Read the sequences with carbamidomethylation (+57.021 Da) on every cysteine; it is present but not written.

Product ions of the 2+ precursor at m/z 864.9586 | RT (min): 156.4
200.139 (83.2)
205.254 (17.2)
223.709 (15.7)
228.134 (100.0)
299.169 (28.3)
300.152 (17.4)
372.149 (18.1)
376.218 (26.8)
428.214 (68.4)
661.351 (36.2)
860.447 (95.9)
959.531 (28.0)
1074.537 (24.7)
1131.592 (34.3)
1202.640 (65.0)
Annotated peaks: 228.134 b2, 860.447 y8, 200.139 a2, 428.214 b4, 1202.640 y12, 661.351 y6, 1131.592 y11, 299.169 b3, 376.218 y3, 372.149 internal-AQGD
Proposed sequence: NIAEVATAVAQGDLTQK
Confidence: 0.99
Calculated monoisotopic mass: 1727.9054 Da
Error: -1.6 ppm
Matched intensity: 84%
Bond coverage: 8 of 16
Order not shown by the fragments: N1-I2, T7-V9, A10-Q11, G12-L14, T15-K17

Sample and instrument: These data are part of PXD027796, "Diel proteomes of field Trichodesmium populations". The sample: organism: Trichodesmium; material: colonies of mixed morphology; setting: open ocean surface, subtropical Atlantic; extract: SDS protein extract, tryptic digest. Proteolysis was carried out with trypsin. Source instrument: Q Exactive HF.